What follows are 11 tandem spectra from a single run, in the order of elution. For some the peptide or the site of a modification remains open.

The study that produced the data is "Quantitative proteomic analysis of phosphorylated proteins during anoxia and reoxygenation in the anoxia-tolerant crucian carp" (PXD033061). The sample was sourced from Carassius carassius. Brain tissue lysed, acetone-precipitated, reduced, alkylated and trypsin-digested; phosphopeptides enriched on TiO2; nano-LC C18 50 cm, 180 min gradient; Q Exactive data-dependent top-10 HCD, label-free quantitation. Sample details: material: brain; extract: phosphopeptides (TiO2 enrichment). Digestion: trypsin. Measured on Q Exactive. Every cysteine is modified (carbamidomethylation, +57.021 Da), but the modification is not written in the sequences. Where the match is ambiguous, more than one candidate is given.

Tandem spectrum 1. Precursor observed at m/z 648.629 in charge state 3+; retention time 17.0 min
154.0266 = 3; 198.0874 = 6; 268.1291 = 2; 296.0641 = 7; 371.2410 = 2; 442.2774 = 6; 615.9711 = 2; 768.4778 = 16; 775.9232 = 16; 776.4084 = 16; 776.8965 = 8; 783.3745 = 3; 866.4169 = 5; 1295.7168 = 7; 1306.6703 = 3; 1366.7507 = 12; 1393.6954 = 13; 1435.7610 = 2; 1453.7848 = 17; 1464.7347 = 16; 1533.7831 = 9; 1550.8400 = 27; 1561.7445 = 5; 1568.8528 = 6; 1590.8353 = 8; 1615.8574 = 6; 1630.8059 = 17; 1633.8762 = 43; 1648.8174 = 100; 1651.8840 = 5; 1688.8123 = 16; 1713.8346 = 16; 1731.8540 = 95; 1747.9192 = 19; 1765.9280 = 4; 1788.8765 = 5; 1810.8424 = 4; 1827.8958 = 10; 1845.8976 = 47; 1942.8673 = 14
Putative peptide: GGT[Phospho]PSASTRNS[Phospho]PTKAPVR
Match probability: 80%
Runners-up: GGT[Phospho]PSAST[Phospho]RNSPTKAPVR, probability 10%; GGT[Phospho]PSAS[Phospho]TRNSPTKAPVR, probability 5%
Protein match: Dihydropyrimidinase-related protein 3 (LOC113063822, A0A6P6LZU9) | Location: 512-529
Labelled peaks, assuming the first:
mz,ion
371.2410,y3
442.2774,y4
768.4778,y7
1306.6703,y11
1393.6954,y12
1464.7347,y13
1648.8174,y15
296.0641,b3
1295.7168,y12-H3PO4
1366.7507,y13-H3PO4
1453.7848,y14-H3PO4
1550.8400,y15-H3PO4
1630.8059,y15-H2O
775.9232,y15-H3PO4 2+
1731.8540,y16-H3PO4
1788.8765,y17-H3PO4
198.0874,b3-H3PO4
615.9711,precursor-H3PO4 3+

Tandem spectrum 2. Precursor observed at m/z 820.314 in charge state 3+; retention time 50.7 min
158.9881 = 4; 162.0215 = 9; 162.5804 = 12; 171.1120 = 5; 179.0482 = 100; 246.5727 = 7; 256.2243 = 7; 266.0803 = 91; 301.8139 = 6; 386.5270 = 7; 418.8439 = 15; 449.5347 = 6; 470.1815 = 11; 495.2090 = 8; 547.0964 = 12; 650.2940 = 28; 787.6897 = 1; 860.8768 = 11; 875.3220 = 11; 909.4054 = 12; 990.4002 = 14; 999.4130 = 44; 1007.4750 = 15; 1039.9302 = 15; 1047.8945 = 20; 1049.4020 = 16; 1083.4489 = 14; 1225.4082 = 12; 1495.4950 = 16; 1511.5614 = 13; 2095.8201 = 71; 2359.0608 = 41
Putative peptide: ACTHSDS[Phospho]TEGVGQVSHTMEVSC
Match probability: 20%
Runners-up: ACTHS[Phospho]DSTEGVGQVSHTMEVSC, probability 20%; ACTHSDST[Phospho]EGVGQVSHTMEVSC, probability 10%; ACTHSDSTEGVGQVS[Phospho]HTMEVSC, probability 5%; none of these, probability 45%
Labelled peaks, assuming the first:
mz,ion
179.0482,y1
266.0803,y2
470.1815,b4
1225.4082,b11
1047.8945,b19 2+

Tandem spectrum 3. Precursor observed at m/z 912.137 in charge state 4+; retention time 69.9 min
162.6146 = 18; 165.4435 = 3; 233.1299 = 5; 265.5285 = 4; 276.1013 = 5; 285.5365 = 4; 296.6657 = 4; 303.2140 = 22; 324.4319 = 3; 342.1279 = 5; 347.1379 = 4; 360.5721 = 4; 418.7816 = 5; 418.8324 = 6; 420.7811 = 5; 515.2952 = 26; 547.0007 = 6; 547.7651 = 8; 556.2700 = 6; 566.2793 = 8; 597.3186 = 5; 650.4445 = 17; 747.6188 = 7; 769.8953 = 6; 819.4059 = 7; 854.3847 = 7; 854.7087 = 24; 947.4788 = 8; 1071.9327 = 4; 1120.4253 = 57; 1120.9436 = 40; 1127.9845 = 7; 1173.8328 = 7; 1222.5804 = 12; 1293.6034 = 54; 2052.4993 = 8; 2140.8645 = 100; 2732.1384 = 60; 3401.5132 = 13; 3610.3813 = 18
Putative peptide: M[Oxidation]LPHAPGVQM[Oxidation]QAIPEDAVQEDS[Phospho]GDEEEDPDKR
Match probability: 90%
Explained intensity: 36% | Protein match: Histone deacetylase 1 (hdac1, A0A6P6NVU5) | Location: 373-404 | Order not fixed by the main ion series: M1-A5, P6-V8, P14-D28, P29-D30, K31-R32
Labelled peaks:
mz,ion
303.2140,y2
515.2952,y4
1120.4253,y19 2+
566.2793,b5
819.4059,b8
947.4788,b9
547.7651,b10 2+
1222.5804,b11
1293.6034,b12
1127.9845,y20-H3PO4 2+
233.1299,a2
342.1279,int. PED
347.1379,int. M[Oxidation]QA

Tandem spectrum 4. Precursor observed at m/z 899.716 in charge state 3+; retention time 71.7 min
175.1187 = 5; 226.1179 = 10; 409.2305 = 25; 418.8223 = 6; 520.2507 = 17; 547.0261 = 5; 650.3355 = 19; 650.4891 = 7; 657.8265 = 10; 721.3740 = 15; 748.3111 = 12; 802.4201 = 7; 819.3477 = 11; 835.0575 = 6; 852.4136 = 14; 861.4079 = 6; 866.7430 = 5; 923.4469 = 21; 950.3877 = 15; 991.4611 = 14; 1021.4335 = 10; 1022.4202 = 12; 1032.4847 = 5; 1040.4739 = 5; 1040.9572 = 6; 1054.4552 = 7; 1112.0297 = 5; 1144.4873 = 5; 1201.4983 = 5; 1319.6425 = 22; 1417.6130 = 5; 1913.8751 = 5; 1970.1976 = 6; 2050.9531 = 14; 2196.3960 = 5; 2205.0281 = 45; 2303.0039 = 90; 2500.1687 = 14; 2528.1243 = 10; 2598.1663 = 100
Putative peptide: APQPGS[Phospho]PNYCKPDALAMATAS[Phospho]PHR
Match probability: 95%
Explained intensity: 53% | Protein match: Potassium voltage-gated channel subfamily C member 1-like isoform X1 (LOC113047187, A0A6P6JWM3) | Location: 522-545 | Order not fixed by the main ion series: A1-K11, P12-L15, T19-S21, P22-H23
Labelled peaks:
mz,ion
175.1187,y1
409.2305,y3
748.3111,y6
819.3477,y7
950.3877,y8
1021.4335,y9
1417.6130,y13
650.3355,y6-H3PO4
721.3740,y7-H3PO4
852.4136,y8-H3PO4
923.4469,y9-H3PO4
1319.6425,y13-H3PO4
991.4611,y18-H3PO4 2+
2303.0039,y21-H3PO4
2528.1243,y23-H3PO4
520.2507,b6-H3PO4
1144.4873,b22-H3PO4 2+
226.1179,int. PQ

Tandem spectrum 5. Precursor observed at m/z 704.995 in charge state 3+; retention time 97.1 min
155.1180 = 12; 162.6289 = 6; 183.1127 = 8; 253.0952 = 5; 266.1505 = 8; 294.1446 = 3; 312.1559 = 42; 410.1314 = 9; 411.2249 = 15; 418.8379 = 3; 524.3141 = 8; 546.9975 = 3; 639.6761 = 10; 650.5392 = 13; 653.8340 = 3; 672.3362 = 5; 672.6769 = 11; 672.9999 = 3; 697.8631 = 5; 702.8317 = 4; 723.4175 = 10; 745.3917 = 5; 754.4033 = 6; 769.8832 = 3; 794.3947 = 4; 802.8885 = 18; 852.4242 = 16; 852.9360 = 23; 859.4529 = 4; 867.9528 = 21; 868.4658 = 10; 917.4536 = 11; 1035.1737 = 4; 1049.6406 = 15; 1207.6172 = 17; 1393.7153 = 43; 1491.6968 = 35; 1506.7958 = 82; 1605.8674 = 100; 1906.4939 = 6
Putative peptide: S[Phospho]LEVLSVTEQGS[Phospho]PTPPRR
Match probability: 75%
Runners-up: S[Phospho]LEVLSVT[Phospho]EQGSPTPPRR, probability 10%; S[Phospho]LEVLSVTEQGSPT[Phospho]PPRR, probability 5%
Labelled peaks, assuming the first:
mz,ion
723.4175,y6
702.8317,y12 2+
1491.6968,y13
802.8885,y14 2+
852.4242,y15 2+
410.1314,b3
1207.6172,y11-H3PO4
1393.7153,y13-H3PO4
1506.7958,y14-H3PO4
1605.8674,y15-H3PO4
867.9528,y16-H3PO4 2+
183.1127,b2-H3PO4
312.1559,b3-H3PO4
411.2249,b4-H3PO4
253.0952,a2
672.3362,precursor-H3PO4 3+
672.6769,precursor-H3PO4 3+ 13C

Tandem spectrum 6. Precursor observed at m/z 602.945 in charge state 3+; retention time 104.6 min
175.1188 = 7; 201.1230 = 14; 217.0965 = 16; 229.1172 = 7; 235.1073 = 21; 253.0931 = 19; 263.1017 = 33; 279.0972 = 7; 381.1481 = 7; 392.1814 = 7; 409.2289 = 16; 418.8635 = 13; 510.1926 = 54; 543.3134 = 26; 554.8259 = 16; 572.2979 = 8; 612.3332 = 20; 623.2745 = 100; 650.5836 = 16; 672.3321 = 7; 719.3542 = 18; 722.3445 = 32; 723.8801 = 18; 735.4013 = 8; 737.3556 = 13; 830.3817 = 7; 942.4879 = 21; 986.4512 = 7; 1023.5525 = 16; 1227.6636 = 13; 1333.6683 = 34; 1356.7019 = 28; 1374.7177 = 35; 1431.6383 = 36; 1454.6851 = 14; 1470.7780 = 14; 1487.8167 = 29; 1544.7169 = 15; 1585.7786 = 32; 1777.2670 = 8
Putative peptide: FDIYDIDSKS[Phospho]PDLAK
Match probability: 80%
Runners-up: FDIYDIDS[Phospho]KSPDLAK, probability 10%
Labelled peaks, assuming the first:
mz,ion
543.3134,y5
1431.6383,y12
1544.7169,y13
830.3817,y14 2+
263.1017,b2
201.1230,y2-NH3
612.3332,y6-H3PO4
942.4879,y9-H3PO4
1333.6683,y12-H3PO4
723.8801,y13-H3PO4 2+
235.1073,a2
392.1814,int. DIY

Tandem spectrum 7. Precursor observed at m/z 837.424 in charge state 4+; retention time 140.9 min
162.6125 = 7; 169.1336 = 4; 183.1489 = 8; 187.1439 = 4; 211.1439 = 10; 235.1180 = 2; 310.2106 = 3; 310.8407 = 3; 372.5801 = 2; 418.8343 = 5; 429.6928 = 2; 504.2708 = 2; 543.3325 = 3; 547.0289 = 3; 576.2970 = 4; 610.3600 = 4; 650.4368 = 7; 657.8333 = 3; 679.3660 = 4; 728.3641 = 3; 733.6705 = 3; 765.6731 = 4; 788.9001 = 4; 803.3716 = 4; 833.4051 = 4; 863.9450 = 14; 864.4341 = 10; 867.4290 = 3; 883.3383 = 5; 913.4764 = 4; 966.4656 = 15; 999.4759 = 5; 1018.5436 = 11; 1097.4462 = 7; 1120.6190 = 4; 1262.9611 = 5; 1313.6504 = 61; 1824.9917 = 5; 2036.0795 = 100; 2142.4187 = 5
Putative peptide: TLPS[Phospho]PPPDETPVPIVTQAIPHIYTSPGASQR
Match probability: 40%
Runners-up: TLPSPPPDET[Phospho]PVPIVTQAIPHIYTSPGASQR, probability 15%; none of these, probability 45%
Labelled peaks, assuming the first:
mz,ion
966.4656,y9
1313.6504,y12
863.9450,y16 2+
576.2970,y16 3+
913.4764,y17 2+
2036.0795,y19
1018.5436,y19 2+
679.3660,y19 3+
1097.4462,b10-H2O
187.1439,a2
183.1489,int. LP-CO
211.1439,int. LP
235.1180,int. PH
310.2106,int. VPI

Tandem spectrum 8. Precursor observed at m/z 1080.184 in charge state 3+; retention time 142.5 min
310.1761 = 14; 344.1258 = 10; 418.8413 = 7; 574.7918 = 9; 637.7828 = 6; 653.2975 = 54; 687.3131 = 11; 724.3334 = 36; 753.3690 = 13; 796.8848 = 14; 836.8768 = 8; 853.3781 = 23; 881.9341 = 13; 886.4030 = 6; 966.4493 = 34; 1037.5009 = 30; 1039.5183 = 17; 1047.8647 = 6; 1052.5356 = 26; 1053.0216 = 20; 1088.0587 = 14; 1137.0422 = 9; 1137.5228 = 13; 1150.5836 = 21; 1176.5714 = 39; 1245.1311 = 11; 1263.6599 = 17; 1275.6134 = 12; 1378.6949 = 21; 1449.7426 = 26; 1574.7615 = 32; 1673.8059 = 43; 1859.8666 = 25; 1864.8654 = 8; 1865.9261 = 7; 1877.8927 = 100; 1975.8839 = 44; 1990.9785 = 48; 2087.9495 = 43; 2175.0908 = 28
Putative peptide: VTQRELS[Phospho]NEHVTESVADLLALEAPMDYK
Match probability: 65%
Runners-up: VT[Phospho]QRELSNEHVTESVADLLALEAPMDYK, probability 30%
Protein match: Transporter (LOC113093910, A0A6P6P2N5) | Location: 7-34
Labelled peaks, assuming the first:
mz,ion
310.1761,y2
653.2975,y5
724.3334,y6
853.3781,y7
966.4493,y8
1037.5009,y9
1150.5836,y10
1263.6599,y11
1378.6949,y12
1449.7426,y13
1865.9261,y17
637.7828,b10 2+
687.3131,b11 2+
1975.8839,b17
1137.0422,b20 2+
1039.5183,b9-H3PO4
1176.5714,b10-H3PO4
753.3690,b13-H3PO4 2+
796.8848,b14-H3PO4 2+
836.8768,b14-H2O 2+
886.4030,b15-H2O 2+
881.9341,b16-H3PO4 2+
1877.8927,b17-H3PO4
1990.9785,b18-H3PO4
1052.5356,b19-H3PO4 2+
2175.0908,b20-H3PO4
1088.0587,b20-H3PO4 2+
344.1258,int. PMD

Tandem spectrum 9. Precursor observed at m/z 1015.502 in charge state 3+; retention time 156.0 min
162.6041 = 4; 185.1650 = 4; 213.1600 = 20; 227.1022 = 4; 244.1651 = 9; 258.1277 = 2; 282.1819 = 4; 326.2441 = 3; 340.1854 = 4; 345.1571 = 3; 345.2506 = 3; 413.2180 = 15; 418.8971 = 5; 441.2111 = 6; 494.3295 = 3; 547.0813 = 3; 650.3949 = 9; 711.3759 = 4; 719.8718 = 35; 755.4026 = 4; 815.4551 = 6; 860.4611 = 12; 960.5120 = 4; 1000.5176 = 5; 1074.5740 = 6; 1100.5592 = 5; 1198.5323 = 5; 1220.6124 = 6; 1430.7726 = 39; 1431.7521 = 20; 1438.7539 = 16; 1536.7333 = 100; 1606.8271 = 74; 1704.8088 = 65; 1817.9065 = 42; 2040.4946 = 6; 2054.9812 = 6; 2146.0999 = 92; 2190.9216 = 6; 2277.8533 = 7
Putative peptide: QFS[Phospho]IETLPELFTQPLGYGQSPHLHPK
Match probability: 50%
Runners-up: QFSIET[Phospho]LPELFTQPLGYGQSPHLHPK, probability 40%
Protein match: Protein shisa-9-like isoform X1 (LOC113046825, A0A6P6JUT6) | Location: 373-398
Labelled peaks, assuming the first:
mz,ion
244.1651,y2
815.4551,y7
1000.5176,y9
1220.6124,y11
1430.7726,y13
960.5120,y17 2+
2146.0999,y19
258.1277,b2-H2O
345.1571,b3-H3PO4
340.1854,int. LPE

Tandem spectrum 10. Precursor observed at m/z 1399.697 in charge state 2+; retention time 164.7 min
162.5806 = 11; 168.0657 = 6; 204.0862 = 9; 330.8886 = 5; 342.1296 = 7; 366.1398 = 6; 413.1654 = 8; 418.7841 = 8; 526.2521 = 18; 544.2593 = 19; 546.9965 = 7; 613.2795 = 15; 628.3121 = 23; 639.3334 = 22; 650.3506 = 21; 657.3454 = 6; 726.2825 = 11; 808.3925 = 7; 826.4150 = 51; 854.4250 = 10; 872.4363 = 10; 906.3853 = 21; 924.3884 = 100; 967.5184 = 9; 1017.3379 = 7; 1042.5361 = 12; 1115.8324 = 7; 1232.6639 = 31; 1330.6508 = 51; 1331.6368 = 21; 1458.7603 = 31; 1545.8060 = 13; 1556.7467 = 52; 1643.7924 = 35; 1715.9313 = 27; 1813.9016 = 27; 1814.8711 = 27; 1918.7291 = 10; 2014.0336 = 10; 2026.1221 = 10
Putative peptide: ETEALLQSIGISPEPPLVPTPMS[Phospho]PSK
Match probability: 65%
Runners-up: ETEALLQSIGISPEPPLVPTPMSPS[Phospho]K, probability 25%
Protein match: Dynein cytoplasmic 1 intermediate chain 1a isoform X1 (dync1i1a, A0A6P6LSA0) | Location: 58-83
Labelled peaks, assuming the first:
mz,ion
726.2825,y6
924.3884,y8
1330.6508,y12
1556.7467,y14
1643.7924,y15
1813.9016,y17
2014.0336,y19
544.2593,b5
657.3454,b6
872.4363,b8
1042.5361,b10
628.3121,y6-H3PO4
826.4150,y8-H3PO4
906.3853,y8-H2O
1232.6639,y12-H3PO4
1458.7603,y14-H3PO4
1545.8060,y15-H3PO4
1715.9313,y17-H3PO4
342.1296,b3-H2O
413.1654,b4-H2O
526.2521,b5-H2O
639.3334,b6-H2O
854.4250,b8-H2O
967.5184,b9-H2O

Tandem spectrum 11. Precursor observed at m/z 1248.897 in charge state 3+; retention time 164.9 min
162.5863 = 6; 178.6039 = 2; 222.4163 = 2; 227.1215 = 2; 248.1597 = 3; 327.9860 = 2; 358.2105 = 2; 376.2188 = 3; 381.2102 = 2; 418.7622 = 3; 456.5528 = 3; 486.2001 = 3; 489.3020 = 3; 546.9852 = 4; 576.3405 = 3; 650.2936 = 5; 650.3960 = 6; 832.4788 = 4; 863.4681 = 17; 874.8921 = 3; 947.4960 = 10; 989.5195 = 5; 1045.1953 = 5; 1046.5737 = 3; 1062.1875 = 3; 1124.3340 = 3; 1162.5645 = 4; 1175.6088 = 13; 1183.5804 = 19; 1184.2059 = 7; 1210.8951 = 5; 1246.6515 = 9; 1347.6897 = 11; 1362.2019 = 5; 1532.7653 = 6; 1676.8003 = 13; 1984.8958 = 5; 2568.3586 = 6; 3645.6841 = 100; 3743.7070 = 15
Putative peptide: S[Phospho]LM[Oxidation]SS[Phospho]PEDLTKDFEALKAEETAEVDETLLQTK
Match probability: 30%
Runners-up: SLM[Oxidation]S[Phospho]S[Phospho]PEDLTKDFEALKAEETAEVDETLLQTK, probability 20%; SLM[Oxidation]SS[Phospho]PEDLT[Phospho]KDFEALKAEETAEVDETLLQTK, probability 15%; S[Phospho]LM[Oxidation]S[Phospho]SPEDLTKDFEALKAEETAEVDETLLQTK, probability 10%; none of these, probability 25%
Labelled peaks, assuming the first:
mz,ion
248.1597,y2
376.2188,y3
489.3020,y4
832.4788,y7
947.4960,y8
1046.5737,y9
1175.6088,y10
1246.6515,y11
1347.6897,y12
1676.8003,y15
358.2105,y3-H2O